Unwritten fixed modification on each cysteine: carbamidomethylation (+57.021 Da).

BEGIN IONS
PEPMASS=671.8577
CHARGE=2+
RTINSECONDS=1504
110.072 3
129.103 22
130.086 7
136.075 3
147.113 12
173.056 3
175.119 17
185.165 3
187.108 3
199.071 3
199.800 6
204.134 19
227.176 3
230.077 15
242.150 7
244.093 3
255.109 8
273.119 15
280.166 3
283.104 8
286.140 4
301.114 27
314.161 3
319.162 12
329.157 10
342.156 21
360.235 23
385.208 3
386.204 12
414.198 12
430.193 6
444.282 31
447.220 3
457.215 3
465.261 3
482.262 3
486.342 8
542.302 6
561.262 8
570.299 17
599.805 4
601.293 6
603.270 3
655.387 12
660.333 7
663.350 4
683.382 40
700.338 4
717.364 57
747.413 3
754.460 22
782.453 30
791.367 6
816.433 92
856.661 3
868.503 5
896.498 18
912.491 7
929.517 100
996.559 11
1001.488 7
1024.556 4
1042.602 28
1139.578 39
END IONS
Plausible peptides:
* GDGAILVNQDGKR 0.99
Mods: none; Chemical formula: C55H95N19O20; Calculated monoisotopic mass: 1341.7001 Da; Bonds covered: 8 of 12; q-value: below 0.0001; Neutral mass: 1341.701 Da; Stretches of unproven order: G1-D2, N8-D10, G11-K12
Interpreted peaks: b2 173.056, y1 175.119, IL internal 227.176, b3 230.077, GAI internal 242.150, QD internal 244.093, a4 273.119, b4-18 283.104, b4 301.114, y3 360.235, a5 386.204, b5 414.198, y8^2 465.261, parent-17^2 663.350, y6-17 700.338, y6 717.364, y7 816.433, y8-17 912.491, y8 929.517, y9 1042.602

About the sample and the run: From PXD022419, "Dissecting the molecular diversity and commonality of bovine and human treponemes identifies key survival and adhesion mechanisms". Recorded for this sample: organism: Treponema phagedenis; material: cell pellet. Cleavage enzyme: trypsin. Recorded on Q Exactive.